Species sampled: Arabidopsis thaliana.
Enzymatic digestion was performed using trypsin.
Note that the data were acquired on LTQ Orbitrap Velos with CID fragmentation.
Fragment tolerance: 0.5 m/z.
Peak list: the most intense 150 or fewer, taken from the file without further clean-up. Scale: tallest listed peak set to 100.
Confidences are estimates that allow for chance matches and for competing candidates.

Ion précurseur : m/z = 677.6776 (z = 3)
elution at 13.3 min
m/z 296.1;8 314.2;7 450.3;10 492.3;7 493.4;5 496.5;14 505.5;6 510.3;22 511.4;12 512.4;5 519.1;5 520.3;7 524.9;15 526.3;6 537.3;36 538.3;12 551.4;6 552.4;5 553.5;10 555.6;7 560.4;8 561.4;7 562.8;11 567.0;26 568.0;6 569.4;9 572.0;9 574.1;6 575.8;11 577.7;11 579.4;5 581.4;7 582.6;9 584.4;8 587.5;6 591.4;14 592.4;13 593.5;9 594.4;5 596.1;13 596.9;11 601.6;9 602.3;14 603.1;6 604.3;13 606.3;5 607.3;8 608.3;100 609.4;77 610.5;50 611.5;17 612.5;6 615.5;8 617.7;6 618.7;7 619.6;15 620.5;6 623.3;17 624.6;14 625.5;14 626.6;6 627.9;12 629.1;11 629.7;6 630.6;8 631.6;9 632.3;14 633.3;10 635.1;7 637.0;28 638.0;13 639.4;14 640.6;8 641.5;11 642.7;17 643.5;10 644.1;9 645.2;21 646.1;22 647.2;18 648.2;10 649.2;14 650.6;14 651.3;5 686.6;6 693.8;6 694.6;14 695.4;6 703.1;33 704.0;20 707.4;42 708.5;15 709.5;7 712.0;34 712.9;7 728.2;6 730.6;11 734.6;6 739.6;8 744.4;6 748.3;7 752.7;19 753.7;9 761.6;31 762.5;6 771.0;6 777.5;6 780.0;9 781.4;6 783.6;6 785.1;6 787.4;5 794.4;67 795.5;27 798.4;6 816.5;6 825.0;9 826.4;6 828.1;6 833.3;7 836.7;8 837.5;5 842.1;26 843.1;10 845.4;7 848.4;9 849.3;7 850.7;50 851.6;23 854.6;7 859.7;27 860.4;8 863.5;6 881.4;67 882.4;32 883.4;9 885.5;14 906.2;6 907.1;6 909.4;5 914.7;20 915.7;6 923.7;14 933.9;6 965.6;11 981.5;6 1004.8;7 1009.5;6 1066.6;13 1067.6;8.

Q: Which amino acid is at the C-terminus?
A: Lysine (K).

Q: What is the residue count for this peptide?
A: Its length is 21 residues.

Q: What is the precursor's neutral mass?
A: (m/z − 1.00728) × 3 = 2030.011 Da.

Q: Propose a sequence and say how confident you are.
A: GKQPVVANGNGQSSVASSSEK (near certain, 99%)

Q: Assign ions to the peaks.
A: {"314.2": "b3+", "450.3": "y4+", "492.3": "b5-H2O+", "510.3": "b5+", "537.3": "y5+", "538.3": "y5+ iso1", "575.8": "b12++", "608.3": "y6+", "619.6": "b13++ or y13++", "707.4": "y7+", "708.5": "y7+ iso1", "712.0": "y15++", "761.6": "y16++", "794.4": "y8+", "795.5": "y8+ iso1", "881.4": "y9+", "882.4": "y9+ iso1", "923.7": "y19++", "965.6": "b10+", "1009.5": "y10+", "1066.6": "y11+", "1067.6": "y11+ iso1"}

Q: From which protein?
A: (thale cress) hypothetical protein (At2g21270, A0A5S9WZU6), residues 243 to 263; number of other genes with the same peptide: 1.

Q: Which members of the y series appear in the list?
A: y4, y5, y6, y7, y8, y9, y10, y11, y15, y16 and y19.

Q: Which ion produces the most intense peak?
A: At m/z 608.3: y6+, corresponding to the last 6 residues (ASSSEK), charge 1+.

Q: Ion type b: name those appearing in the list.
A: b3, b5, b10 and b12.